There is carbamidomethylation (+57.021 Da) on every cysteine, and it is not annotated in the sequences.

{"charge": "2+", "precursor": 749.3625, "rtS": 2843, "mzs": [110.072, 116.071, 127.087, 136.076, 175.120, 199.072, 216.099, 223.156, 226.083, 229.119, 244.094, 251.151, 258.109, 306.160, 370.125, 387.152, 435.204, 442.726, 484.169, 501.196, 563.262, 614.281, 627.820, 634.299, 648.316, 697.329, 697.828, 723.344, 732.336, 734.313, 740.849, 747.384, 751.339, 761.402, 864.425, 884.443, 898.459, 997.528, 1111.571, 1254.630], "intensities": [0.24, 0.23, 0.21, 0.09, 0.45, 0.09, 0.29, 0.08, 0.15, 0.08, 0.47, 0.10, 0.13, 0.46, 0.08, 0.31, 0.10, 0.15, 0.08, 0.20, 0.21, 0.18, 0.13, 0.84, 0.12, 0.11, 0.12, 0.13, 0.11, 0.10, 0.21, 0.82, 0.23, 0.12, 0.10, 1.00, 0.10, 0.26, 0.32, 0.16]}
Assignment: NEE(+14.02)NLHIAQEMR, probable, 90%
PTMs: methylation on E3; Calculated monoisotopic mass: 1496.7042 Da; Precursor error: +4.2 ppm; Share of listed intensity explained: 85%; Order not fixed by the main ion series: N1-E2
Annotation: imm. H at 110.07, y1 at 175.12, a2 at 216.10, internal LH-CO at 223.16, b2-H2O at 226.08, b2 at 244.09, internal LH at 251.15, internal E(+14.02)N at 258.11, y2 at 306.16, b3-NH3 at 370.13, b3 at 387.15, y3 at 435.20, y7++ at 442.73, b4-NH3 at 484.17, b4 at 501.20, y4 at 563.26, b5 at 614.28, y10++ at 627.82, y5 at 634.30, a6 at 723.34, b6-NH3 at 734.31, precursor-NH3++ at 740.85, y6 at 747.38, b6 at 751.34, b7 at 864.43, y7 at 884.44, y8 at 997.53, y9 at 1111.57, y10 at 1254.63

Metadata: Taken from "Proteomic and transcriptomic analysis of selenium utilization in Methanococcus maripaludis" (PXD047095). Origin (species): Methanococcus maripaludis. The sample: strain: JJ (DSM 2067); genome: CP026606; material: cells; medium: McSe medium. The peptides result from digestion with trypsin. Fragmentation: HCD; instrument: Q Exactive.